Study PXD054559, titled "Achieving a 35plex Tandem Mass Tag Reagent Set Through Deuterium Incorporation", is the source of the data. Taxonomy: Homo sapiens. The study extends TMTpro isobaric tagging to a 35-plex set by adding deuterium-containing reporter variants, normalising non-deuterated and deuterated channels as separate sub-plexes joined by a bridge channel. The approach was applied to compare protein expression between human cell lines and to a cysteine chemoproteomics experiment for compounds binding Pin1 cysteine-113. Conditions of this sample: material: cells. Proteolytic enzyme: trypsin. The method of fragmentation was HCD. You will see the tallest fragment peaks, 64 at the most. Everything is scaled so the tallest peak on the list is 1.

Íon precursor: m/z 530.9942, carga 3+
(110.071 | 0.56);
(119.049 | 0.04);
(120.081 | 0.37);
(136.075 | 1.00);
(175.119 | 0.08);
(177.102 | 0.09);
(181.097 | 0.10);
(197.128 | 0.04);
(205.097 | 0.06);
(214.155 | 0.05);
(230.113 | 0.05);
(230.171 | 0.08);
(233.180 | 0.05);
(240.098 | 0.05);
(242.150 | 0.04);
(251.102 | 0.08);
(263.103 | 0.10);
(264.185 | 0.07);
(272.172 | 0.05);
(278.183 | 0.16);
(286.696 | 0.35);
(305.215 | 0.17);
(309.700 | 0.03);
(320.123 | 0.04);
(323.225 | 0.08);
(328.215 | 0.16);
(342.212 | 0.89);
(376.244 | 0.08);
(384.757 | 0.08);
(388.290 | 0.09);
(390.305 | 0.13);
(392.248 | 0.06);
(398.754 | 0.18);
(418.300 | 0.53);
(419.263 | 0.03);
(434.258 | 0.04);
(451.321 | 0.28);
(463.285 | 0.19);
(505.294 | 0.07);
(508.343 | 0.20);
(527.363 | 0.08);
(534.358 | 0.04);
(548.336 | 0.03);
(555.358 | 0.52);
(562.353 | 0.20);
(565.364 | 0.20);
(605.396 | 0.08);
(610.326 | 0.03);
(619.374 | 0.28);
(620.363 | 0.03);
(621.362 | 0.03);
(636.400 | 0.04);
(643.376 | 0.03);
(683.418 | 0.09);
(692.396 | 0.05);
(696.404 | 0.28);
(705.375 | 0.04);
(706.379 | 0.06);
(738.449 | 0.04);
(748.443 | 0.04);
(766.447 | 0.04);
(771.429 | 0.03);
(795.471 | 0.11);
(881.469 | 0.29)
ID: [TMTpro]-LHQLVMNK[TMTpro]
Posterior probability: 0.99
Elemental formula: C59[13C]14H125N15[15N]4O17S
Explained intensity: 46%
Bonds covered: 7 of 7
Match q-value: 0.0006
Order not fixed by the main ion series: none
Ions assigned: 342.212 = b3++; 110.071 = H immonium; 418.300 = b1; 555.358 = b2; 696.404 = y3; 451.321 = y1; 565.364 = y2; 398.754 = b4++; 305.215 = whole tag; 278.183 = b2++; 390.305 = a1; 795.471 = y4; 683.418 = b3; 527.363 = a2; 505.294 = b6-NH3++; 214.155 = int QL-CO; 242.150 = int QL; 548.336 = y2-NH3